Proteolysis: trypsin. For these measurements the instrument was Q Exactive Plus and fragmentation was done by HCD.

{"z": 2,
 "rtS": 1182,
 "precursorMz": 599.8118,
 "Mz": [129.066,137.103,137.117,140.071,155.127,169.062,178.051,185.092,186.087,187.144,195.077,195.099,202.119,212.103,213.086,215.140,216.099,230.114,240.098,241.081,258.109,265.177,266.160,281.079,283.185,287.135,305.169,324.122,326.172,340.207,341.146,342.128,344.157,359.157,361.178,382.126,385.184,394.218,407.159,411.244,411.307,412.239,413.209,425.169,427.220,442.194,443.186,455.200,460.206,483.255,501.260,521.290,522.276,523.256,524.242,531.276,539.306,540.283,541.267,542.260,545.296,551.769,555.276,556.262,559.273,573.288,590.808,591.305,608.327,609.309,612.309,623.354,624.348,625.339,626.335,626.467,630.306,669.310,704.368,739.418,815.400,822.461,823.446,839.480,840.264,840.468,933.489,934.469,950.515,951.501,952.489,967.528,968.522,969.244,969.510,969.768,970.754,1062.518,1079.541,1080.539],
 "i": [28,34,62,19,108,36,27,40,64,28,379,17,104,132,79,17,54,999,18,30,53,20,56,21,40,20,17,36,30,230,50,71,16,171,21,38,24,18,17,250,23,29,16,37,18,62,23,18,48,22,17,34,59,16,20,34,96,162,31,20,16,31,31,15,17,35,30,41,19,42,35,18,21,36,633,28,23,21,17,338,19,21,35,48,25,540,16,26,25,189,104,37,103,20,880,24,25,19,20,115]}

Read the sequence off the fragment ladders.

Since the precursor at m/z 599.8118 has charge 2+, its neutral mass is 1197.609 Da.

From the C-terminus, the y series, with water plus one proton (19.018) as its origin:
y1 155.127: +136.109 = K(+8.01)
y2 283.185: +128.058 = Q
y3 340.207: +57.022 = G
y4 411.244: +71.037 = A
y5 539.306: +128.062 = Q
y6 626.335: +87.029 = S
y7 739.418: +113.083 = L/I
y8 840.468: +101.050 = T
y9 969.510: +129.042 = E
What is left from the last y ion to MH+: 229.11 = a mass that would fit Q + T

b ions in order from the N-terminus, measured from a proton (1.007):
b2 230.114: +229.107 = a mass that would fit Q + T
b3 359.157: +129.043 = E
b4 460.206: +101.049 = T
b5 573.288: +113.082 = L/I

Putting the steps together: (229.107 Da)ETLSQAGQK(+8.01). This is not a full sequence. Mass does not tell L from I, so L stands for either.

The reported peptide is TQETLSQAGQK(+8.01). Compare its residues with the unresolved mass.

229.107: TQ, 229.106 by calculation
The whole peptide comes to 1197.608 Da, against 1197.609 measured.

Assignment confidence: confident
Marked peaks:
m/z 129.07: int. AG
m/z 137.12: y1-H2O
m/z 155.13: y1
m/z 186.09: int. GQ
m/z 187.14: int. TL-CO
m/z 202.12: a2
m/z 212.10: b2-H2O
m/z 213.09: b2-NH3
m/z 215.14: int. TL
m/z 216.10: int. SQ
m/z 230.11: b2
m/z 240.10: int. QE-H2O
m/z 258.11: int. QE
m/z 265.18: y2-H2O
m/z 266.16: y2-NH3
m/z 283.19: y2
m/z 287.14: int. SQA
m/z 340.21: y3
m/z 341.15: b3-H2O
m/z 342.13: b3-NH3
m/z 344.16: int. SQAG
m/z 359.16: b3
m/z 385.18: int. QAGQ
m/z 394.22: y4-NH3
m/z 411.24: y4
m/z 442.19: b4-H2O
m/z 460.21: b4
m/z 522.28: y5-NH3
m/z 539.31: y5
m/z 540.28: y10-H2O²⁺
m/z 545.30: a5
m/z 555.28: b5-H2O
m/z 556.26: b5-NH3
m/z 573.29: b5
m/z 590.81: precursor-H2O²⁺
m/z 591.31: precursor-H2O²⁺ M+1
m/z 608.33: y6-H2O
m/z 609.31: y6-NH3
m/z 626.34: y6
m/z 739.42: y7
m/z 822.46: y8-H2O
m/z 823.45: y8-NH3
m/z 840.47: y8
m/z 951.50: y9-H2O
m/z 952.49: y9-NH3
m/z 969.51: y9
m/z 1080.54: y10-NH3